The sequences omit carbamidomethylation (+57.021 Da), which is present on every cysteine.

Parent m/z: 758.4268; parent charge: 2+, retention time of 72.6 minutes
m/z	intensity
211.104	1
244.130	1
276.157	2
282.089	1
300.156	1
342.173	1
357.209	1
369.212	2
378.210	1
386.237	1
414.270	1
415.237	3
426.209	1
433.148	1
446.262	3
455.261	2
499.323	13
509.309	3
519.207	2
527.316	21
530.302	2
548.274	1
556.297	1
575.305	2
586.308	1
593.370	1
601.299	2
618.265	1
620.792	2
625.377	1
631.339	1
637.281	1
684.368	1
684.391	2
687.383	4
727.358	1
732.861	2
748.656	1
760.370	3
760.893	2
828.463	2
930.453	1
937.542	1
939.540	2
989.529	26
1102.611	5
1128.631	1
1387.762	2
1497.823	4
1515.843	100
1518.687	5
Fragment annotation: {"276.157": "y2", "446.262": "y4", "575.305": "y5", "989.529": "y9", "1102.611": "y10", "1387.762": "y13", "244.130": "b2", "527.316": "b5", "828.463": "b8", "509.309": "b5-18", "499.323": "a5", "1515.843": "p", "300.156": "IEG internal", "415.237": "IPGF internal", "601.299": "PGFIEG internal"}
Sequence: KDGLIPGFIEGIEK, near certain
Calculated monoisotopic mass: 1514.8344 Da; Precursor error: +3.0 ppm; Intensity explained: 75%; Backbone bonds with an ion: 8 of 13; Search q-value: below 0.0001; Neutral mass: 1514.839 Da; Residues whose order the peaks leave open: G3-L4, P6-F8, G11-I12, E13-K14

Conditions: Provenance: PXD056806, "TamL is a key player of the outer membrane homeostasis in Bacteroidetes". Organism(s): Flavobacterium johnsoniae. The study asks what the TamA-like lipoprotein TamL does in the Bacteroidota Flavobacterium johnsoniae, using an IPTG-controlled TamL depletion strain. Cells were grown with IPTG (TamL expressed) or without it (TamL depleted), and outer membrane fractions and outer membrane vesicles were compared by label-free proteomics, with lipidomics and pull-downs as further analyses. Proteins were cut into peptides with trypsin. The instrument in this experiment was timsTOF Pro.